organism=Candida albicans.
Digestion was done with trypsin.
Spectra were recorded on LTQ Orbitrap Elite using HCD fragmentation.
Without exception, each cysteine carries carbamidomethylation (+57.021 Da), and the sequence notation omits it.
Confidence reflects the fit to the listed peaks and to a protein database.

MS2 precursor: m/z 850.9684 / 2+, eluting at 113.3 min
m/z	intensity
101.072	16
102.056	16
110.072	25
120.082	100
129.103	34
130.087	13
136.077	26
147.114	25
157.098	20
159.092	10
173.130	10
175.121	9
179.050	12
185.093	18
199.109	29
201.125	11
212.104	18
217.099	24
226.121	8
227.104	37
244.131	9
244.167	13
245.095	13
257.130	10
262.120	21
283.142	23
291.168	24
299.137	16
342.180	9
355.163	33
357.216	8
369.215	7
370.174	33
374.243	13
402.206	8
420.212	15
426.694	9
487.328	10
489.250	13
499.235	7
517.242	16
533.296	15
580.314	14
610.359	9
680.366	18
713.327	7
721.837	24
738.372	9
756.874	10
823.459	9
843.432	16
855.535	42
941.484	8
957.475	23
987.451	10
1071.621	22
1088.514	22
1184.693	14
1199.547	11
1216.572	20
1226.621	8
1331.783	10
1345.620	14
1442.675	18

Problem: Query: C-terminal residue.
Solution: The residue is lysine (K).

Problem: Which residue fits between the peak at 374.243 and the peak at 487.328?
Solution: The observed gap, 113.085, agrees with the residue mass of leucine or isoleucine (L/I), 113.084.

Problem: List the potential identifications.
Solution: SPNAFLSEPGTLIQVK, probability 99%

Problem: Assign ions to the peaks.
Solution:
- immonium Q, 101.072
- immonium E, 102.056
- immonium F, 120.082
- y1-H2O, 129.103
- y1-NH3, 130.087
- y1, 147.114
- a2, 157.098
- b2, 185.093
- internal-PNA, 283.142
- b3, 299.137
- a4, 342.180
- y3-NH3, 357.216
- internal-PGTL, 369.215
- b4, 370.174
- y3, 374.243
- y4, 487.328
- a5, 489.250
- b5-H2O, 499.235
- b5, 517.242
- internal-PGTLIQ, 610.359
- y8, 855.535
- y10, 1071.621
- y11, 1184.693

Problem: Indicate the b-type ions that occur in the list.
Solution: b2, b3, b4 and b5.

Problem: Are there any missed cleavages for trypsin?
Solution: No, none.